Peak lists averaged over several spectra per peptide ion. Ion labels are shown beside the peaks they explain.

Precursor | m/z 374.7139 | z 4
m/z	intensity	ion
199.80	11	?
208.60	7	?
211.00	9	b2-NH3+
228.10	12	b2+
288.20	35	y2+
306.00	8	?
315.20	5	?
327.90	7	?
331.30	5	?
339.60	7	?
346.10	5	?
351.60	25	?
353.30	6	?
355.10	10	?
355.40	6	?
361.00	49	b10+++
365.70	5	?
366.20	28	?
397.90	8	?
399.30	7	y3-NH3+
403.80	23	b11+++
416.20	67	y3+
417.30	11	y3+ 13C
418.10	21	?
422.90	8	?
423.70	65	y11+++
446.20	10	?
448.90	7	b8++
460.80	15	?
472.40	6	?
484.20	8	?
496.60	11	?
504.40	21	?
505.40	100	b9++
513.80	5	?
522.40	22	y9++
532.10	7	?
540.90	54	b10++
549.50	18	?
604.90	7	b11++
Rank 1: ARPQGEKELAQLR - very high, 99%
Mods: none; Chemical formula: C63H110N22O20; Calculated monoisotopic mass: 1494.8267 Da; Cleavages seen: 6 of 12; Protein match: Oligopeptidase A (prlC, P27298); Position in protein: 305-317; Residues the ladder does not order: A1-R2, P3-Q4, G5-E8, L12-R13

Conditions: Sample source (organism): Escherichia coli. Fragmentation type: CID. MS2 resolution: low (0.5 m/z tolerance).